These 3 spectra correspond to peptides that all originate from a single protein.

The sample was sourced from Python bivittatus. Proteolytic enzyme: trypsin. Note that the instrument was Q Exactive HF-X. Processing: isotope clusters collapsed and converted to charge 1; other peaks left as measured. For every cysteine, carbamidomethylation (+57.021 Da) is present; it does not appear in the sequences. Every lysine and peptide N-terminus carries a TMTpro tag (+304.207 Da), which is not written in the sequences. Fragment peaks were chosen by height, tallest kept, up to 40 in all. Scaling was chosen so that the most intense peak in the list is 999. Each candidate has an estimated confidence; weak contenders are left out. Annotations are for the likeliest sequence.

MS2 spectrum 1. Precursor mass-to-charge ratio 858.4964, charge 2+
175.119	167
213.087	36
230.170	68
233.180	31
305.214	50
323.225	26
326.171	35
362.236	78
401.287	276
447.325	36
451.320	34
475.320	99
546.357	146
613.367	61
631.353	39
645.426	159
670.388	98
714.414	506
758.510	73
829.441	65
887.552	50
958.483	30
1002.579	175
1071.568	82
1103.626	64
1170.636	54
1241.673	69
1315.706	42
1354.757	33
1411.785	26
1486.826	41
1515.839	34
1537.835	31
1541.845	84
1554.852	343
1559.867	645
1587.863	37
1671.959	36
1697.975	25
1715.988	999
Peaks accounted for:
* 175.119 = y1 +R
* 401.287 = y3 +LI
* 613.367 = y5 +PD
* 714.414 = y6 +T
* 829.441 = y7 +D
* 958.483 = y8 +E
* 1071.568 = y9 +L
* 1170.636 = y10 +V
* 1241.673 = y11 +A
* 1354.757 = y12 +L
* 362.236 = b1 +G
* 475.320 = b2 +L
* 546.357 = b3 +A
* 645.426 = b4 +V
* 758.510 = b5 +L
* 887.552 = b6 +E
* 1002.579 = b7 +D
* 1103.626 = b8 +T
* 1315.706 = b10 +PD
* 447.325 = a2
* 1715.988 = parent
* 213.087 = internal PD
* 326.171 = internal PDL
* 305.214 = tag ion
Call: GLAVLEDTPDLIR, probability 0.99

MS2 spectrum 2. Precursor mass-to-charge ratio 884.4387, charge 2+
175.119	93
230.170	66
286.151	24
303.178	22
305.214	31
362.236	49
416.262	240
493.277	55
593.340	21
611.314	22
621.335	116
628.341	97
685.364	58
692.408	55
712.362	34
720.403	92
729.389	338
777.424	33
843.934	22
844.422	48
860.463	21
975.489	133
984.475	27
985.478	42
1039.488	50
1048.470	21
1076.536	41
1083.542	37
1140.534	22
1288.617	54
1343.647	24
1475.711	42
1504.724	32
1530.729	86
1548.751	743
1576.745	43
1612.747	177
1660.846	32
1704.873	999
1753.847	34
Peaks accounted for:
* 175.119 = y1 +R
* 303.178 = y2 +Q
* 416.262 = y3 +I
* 628.341 = y5 +PD
* 729.389 = y6 +T
* 844.422 = y7 +D
* 1048.470 = y9 +GM(ox)
* 362.236 = b1 +G
* 493.277 = b2 +M
* 621.335 = b3 +Q
* 720.403 = b4 +V
* 777.424 = b5 +G
* 1039.488 = b7 +M(ox)D
* 1140.534 = b8 +T
* 286.151 = y2-NH3
* 611.314 = y5-NH3
* 712.362 = y6-NH3
* 984.475 = y9-CH4SO
* 1083.542 = y10-CH4SO
* 860.463 = b6-CH4SO
* 975.489 = b7-CH4SO
* 1076.536 = b8-CH4SO
* 1288.617 = b10-CH4SO
* 593.340 = a3
* 692.408 = a4
* 305.214 = tag ion
Call: GMQVGM(ox)DTPDIQR, probability 0.99

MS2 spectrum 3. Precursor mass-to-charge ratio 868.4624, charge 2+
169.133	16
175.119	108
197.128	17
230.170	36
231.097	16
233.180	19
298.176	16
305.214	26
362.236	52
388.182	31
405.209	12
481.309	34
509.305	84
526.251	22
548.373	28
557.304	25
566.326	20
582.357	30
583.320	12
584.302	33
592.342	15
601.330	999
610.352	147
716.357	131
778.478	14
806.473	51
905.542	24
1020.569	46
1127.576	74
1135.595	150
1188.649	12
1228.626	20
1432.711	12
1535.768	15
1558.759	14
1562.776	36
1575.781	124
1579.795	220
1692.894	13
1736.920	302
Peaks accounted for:
* 175.119 = y1 +R
* 405.209 = y3 +TE
* 601.330 = y5 +PV
* 716.357 = y6 +D
* 362.236 = b1 +G
* 509.305 = b2 +F
* 610.352 = b3 +T
* 806.473 = b5 +PV
* 905.542 = b6 +V
* 1020.569 = b7 +D
* 1135.595 = b8 +D
* 388.182 = y3-NH3
* 583.320 = y5-H2O
* 584.302 = y5-NH3
* 592.342 = b3-H2O
* 481.309 = a2
* 582.357 = a3
* 778.478 = a5
* 169.133 = internal PV-CO
* 197.128 = internal PV
* 231.097 = internal TE
* 298.176 = internal TPV
* 526.251 = internal PVVDD
* 305.214 = tag ion
Call: GFTPVVDDPVTER, probability 0.99

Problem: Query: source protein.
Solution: Nebulette isoform X1 (NEBL, A0A9F2NVJ8).

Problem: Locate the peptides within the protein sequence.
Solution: GLAVLEDTPDLIR (422-434), GMQVGMDTPDIQR (533-545), GFTPVVDDPVTER (769-781).

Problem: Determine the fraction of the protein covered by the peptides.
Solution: 39 of its 983 residues (4%).